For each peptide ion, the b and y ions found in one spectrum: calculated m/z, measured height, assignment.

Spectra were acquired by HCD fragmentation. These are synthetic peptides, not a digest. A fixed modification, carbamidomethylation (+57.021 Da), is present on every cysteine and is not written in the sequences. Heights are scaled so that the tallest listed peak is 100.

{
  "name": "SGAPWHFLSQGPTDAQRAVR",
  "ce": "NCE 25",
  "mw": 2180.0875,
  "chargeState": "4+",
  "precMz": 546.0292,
  "masses": [983.473,896.441,841.940,783.357,773.410,699.876,698.692,679.685,656.006,643.334,623.655,599.818,584.780,561.629,535.789,507.278,458.752,448.724,429.225,408.228,392.182,357.528,350.714,338.521,216.098,175.119,145.061],
  "heights": [2,4,9,2,9,7,14,18,100,28,6,15,2,11,49,24,3,5,2,1,1,3,5,4,20,1,24],
  "ann": ["b9+","b8+","y15++","b7+","y14++","y13++","y19+++","y18+++","y17+++","y12++","y16+++","y11++","b11++","y15+++","y10++","y9++","y8++","b8++","y12+++","y7++","b7++","y10+++","y6++","y9+++","b3+","y1+","b2+"]
}

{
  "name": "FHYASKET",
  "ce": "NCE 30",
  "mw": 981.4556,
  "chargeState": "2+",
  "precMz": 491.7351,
  "masses": [863.405,835.394,734.362,698.336,606.267,535.272,519.235,464.235,448.198,432.206,418.201,377.203,367.685,349.671,285.135,249.108,120.066],
  "heights": [3,3,5,45,7,12,7,9,23,22,47,6,5,7,100,3,18],
  "ann": ["b7+","y7+","b6+","y6+","b5+","y5+","b4+","y4+","b3+","b7++","y7++","y3+","b6++","y6++","b2+","y2+","y1+"]
}

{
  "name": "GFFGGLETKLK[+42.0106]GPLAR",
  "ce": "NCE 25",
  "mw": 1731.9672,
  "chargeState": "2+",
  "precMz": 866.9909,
  "masses": [1381.816,1220.667,1154.689,1050.562,1025.647,924.599,796.504,764.946,708.335,691.412,683.420,662.901,634.390,579.293,513.314,456.293,175.119],
  "heights": [8,46,49,11,49,23,41,100,19,58,32,20,8,10,58,9,9],
  "ann": ["y13+","b11+","y10+","b10+","y9+","y8+","y7+","y14++","b7+","y13++","y6+","y12++","y11++","b6+","y5+","y4+","y1+"]
}

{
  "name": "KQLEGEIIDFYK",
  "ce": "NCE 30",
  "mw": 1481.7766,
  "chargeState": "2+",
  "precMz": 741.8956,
  "masses": [1354.689,1336.678,1226.630,1173.615,1113.546,1026.547,984.504,927.482,911.520,798.436,685.356,668.843,572.271,499.287,457.245,370.245,310.176,257.161,147.113],
  "heights": [25,15,100,22,49,48,58,5,6,51,49,18,47,6,48,13,42,20,35],
  "ann": ["y11+","b11+","y10+","b10+","y9+","b9+","y8+","y7+","b8+","b7+","y5+","b11++","y4+","b4+","y3+","b3+","y2+","b2+","y1+"]
}

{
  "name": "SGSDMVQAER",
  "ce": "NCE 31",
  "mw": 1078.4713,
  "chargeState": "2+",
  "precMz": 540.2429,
  "masses": [992.447,935.425,848.393,733.366,602.326,577.229,503.257,468.216,375.199,367.187,347.120,304.162,232.093,175.119,145.061],
  "heights": [5,18,40,43,91,7,100,5,37,4,21,9,16,11,27],
  "ann": ["y9+","y8+","y7+","y6+","y5+","b6+","y4+","y8++","y3+","y6++","b4+","y2+","b3+","y1+","b2+"]
}

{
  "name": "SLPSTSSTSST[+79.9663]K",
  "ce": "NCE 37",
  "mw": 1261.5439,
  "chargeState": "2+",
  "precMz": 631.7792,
  "masses": [1062.435,965.382,878.350,777.303,690.271,603.239,531.721,502.191,415.159,201.123,147.113],
  "heights": [72,100,75,50,28,27,30,19,15,69,73],
  "ann": ["y10+","y9+","y8+","y7+","y6+","y5+","y10++","y4+","y3+","b2+","y1+"]
}

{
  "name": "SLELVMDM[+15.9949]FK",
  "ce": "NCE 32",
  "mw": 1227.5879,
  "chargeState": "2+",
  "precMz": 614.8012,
  "masses": [1028.479,899.437,786.352,687.284,556.244,542.318,443.250,441.217,393.680,344.146,330.166,294.181,201.123,147.113],
  "heights": [32,38,64,80,31,2,18,19,2,1,69,10,100,12],
  "ann": ["y8+","y7+","y6+","y5+","y4+","b5+","b4+","y3+","y6++","y5++","b3+","y2+","b2+","y1+"]
}

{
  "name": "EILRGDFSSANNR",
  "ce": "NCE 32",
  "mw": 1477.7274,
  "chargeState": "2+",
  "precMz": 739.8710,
  "masses": [1304.623,1190.580,1076.537,1005.500,967.423,918.468,910.401,831.436,795.374,684.367,675.350,648.306,618.808,562.266,561.274,512.319,474.242,289.162,243.134,175.119],
  "heights": [18,16,13,17,80,14,13,13,100,88,79,28,12,16,14,27,9,11,31,62],
  "ann": ["b12+","b11+","b10+","b9+","y9+","b8+","y8+","b7+","y7+","b6+","y12++","y6+","y11++","y10++","y5+","b4+","y4+","y2+","b2+","y1+"]
}

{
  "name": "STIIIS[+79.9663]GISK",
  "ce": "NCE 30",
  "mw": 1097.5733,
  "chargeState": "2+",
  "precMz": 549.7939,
  "masses": [910.501,797.417,684.333,571.249,506.278,415.255,404.250,302.171,234.145,189.087,147.113],
  "heights": [60,85,27,39,14,16,15,45,44,66,100],
  "ann": ["y8+","y7+","y6+","y5+","y9++","b4+","y4+","b3+","y2+","b2+","y1+"]
}

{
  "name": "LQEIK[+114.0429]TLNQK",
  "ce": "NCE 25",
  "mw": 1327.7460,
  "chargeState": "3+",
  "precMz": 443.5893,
  "masses": [958.568,845.484,827.462,726.414,603.346,591.828,544.309,502.298,484.277,479.788,470.777,423.246,414.235,389.214,371.193,363.711,302.177,275.171,251.653,242.150,147.113],
  "heights": [2,12,4,3,100,3,16,43,21,16,4,41,8,45,43,8,2,9,2,58,9],
  "ann": ["y7+","y6+","b6+","b5+","y5+","b9++","y8++","y4+","b4+","y7++","b7++","y6++","b6++","y3+","b3+","b5++","y5++","y2+","y4++","b2+","y1+"]
}

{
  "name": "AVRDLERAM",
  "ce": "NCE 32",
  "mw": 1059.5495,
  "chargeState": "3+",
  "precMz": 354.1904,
  "masses": [734.350,619.323,506.239,495.263,445.729,442.241,420.738,377.197,327.214,221.624,221.095,171.113,150.058],
  "heights": [28,22,58,100,62,48,27,41,6,7,17,10,37],
  "ann": ["y6+","y5+","y4+","y8++","y7++","b4+","b7++","y3+","b3+","b4++","y2+","b2+","y1+"]
}

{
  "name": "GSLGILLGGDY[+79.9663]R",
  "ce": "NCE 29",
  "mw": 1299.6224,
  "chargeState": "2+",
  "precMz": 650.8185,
  "masses": [1043.492,986.471,873.387,760.303,654.419,647.219,590.197,541.334,428.250,418.149,315.166,175.119],
  "heights": [25,5,81,61,4,100,16,5,14,19,18,15],
  "ann": ["y9+","y8+","y7+","y6+","b7+","y5+","y4+","b6+","b5+","y2+","b4+","y1+"]
}

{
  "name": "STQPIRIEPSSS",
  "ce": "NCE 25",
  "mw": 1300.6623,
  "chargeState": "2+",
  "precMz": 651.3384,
  "masses": [1113.590,1109.595,985.531,925.510,796.468,775.394,683.383,598.817,557.299,555.301,506.209,493.269,377.167,317.146,193.082,189.087,106.050],
  "heights": [10,13,100,67,7,6,7,8,18,5,4,14,66,9,13,10,2],
  "ann": ["y10+","b10+","y9+","b8+","b7+","y7+","b6+","b11++","y10++","b10++","y5+","y9++","y4+","b3+","y2+","b2+","y1+"]
}

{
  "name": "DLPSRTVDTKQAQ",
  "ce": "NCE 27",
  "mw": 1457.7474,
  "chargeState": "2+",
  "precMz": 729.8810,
  "masses": [1241.648,1230.644,1113.590,985.495,884.447,769.420,690.342,672.367,656.846,621.328,615.826,575.315,474.267,346.172,229.118,218.114,147.076],
  "heights": [10,5,45,25,60,25,10,100,85,55,80,40,10,20,10,15,25],
  "ann": ["b11+","y11+","b10+","b9+","b8+","b7+","y6+","y12++","b12++","b11++","y11++","y5+","y4+","y3+","b2+","y2+","y1+"]
}